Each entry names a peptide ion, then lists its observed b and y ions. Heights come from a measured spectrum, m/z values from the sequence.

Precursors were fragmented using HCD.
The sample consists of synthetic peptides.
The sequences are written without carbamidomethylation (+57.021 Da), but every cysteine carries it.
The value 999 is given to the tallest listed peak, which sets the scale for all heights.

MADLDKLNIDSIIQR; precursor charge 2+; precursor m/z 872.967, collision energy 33
```text
175.12, 215 "y1"
303.18, 234 "y2"
416.26, 334 "y3"
529.35, 73 "y4"
616.38, 418 "y5"
731.40, 500 "y6"
844.49, 265 "y7"
958.53, 999 "y8"
1071.62, 654 "y9"
```

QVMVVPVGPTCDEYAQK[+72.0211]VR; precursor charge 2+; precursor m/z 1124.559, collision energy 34
```text
175.12, 339 "y1"
228.13, 798 "b2"
274.19, 72 "y2"
359.17, 999 "b3"
458.24, 673 "b4"
474.30, 78 "y3"
557.31, 107 "b5"
602.36, 66 "y4"
673.40, 83 "y5"
748.35, 54 "y12^2"
836.46, 161 "y6"
965.51, 413 "y7"
1080.53, 88 "y8"
1495.68, 299 "y12"
```

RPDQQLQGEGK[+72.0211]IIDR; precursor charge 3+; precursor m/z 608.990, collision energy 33
```text
175.12, 332 "y1"
249.13, 105 "b4^2"
254.16, 183 "b2"
290.15, 171 "y2"
313.16, 180 "b5^2"
358.72, 32 "y5^2"
369.19, 202 "b3"
369.70, 106 "b6^2"
387.23, 41 "y6^2"
403.23, 348 "y3"
433.73, 35 "b7^2"
462.24, 46 "b8^2"
497.25, 424 "b4"
516.31, 471 "y4"
625.31, 997 "b5"
716.43, 135 "y5"
738.39, 396 "b6"
773.45, 701 "y6"
866.45, 162 "b7"
902.49, 159 "y7"
923.47, 93 "b8"
959.52, 999 "y8"
1052.51, 92 "b9"
1087.57, 275 "y9"
1109.53, 106 "b10"
1200.66, 37 "y10"
1309.65, 28 "b11"
```

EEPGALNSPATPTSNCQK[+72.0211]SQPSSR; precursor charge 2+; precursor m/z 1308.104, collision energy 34
```text
175.12, 157 "y1"
446.24, 999 "y4"
484.20, 95 "b5"
574.29, 142 "y5"
597.29, 150 "b6"
661.33, 394 "y6"
861.44, 149 "y7"
```

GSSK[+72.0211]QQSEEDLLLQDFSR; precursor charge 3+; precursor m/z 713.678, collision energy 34
```text
145.06, 22 "b2"
175.12, 185 "y1"
262.15, 86 "y2"
383.20, 39 "y6^2"
409.22, 297 "y3"
432.21, 66 "b4"
524.25, 362 "y4"
560.27, 77 "b5"
652.30, 817 "y5"
688.33, 84 "b6"
765.39, 999 "y6"
775.36, 33 "b7"
878.47, 455 "y7"
904.40, 26 "b8"
991.56, 72 "y8"
1033.44, 30 "b9"
1106.58, 81 "y9"
1148.47, 260 "b10"
1235.63, 59 "y10"
1261.55, 97 "b11"
1374.64, 24 "b12"
```

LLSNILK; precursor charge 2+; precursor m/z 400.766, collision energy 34
```text
147.11, 585 "y1"
227.18, 135 "b2"
244.17, 26 "y4^2"
260.20, 743 "y2"
314.21, 609 "b3"
344.22, 68 "y6^2"
428.25, 522 "b4"
487.32, 999 "y4"
541.33, 140 "b5"
687.44, 914 "y6"
```

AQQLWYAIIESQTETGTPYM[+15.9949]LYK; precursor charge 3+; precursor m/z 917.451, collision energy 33
```text
147.11, 952 "y1"
200.10, 829 "b2"
310.18, 340 "y2"
328.16, 949 "b3"
423.26, 216 "y3"
441.25, 460 "b4"
570.30, 397 "y4"
627.32, 216 "b5"
733.36, 274 "y5"
790.39, 420 "b6"
830.41, 999 "y6"
861.43, 555 "b7"
974.51, 285 "b8"
988.48, 441 "y8"
1089.53, 477 "y9"
1319.62, 288 "y11"
```

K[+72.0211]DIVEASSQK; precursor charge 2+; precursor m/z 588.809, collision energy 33
```text
147.11, 557 "y1"
275.17, 40 "y2"
316.15, 190 "b2"
362.20, 35 "y3"
429.23, 99 "b3"
449.24, 22 "y4"
488.75, 749 "y9^2"
520.27, 71 "y5"
649.32, 101 "y6"
748.38, 121 "y7"
861.47, 93 "y8"
976.49, 999 "y9"
```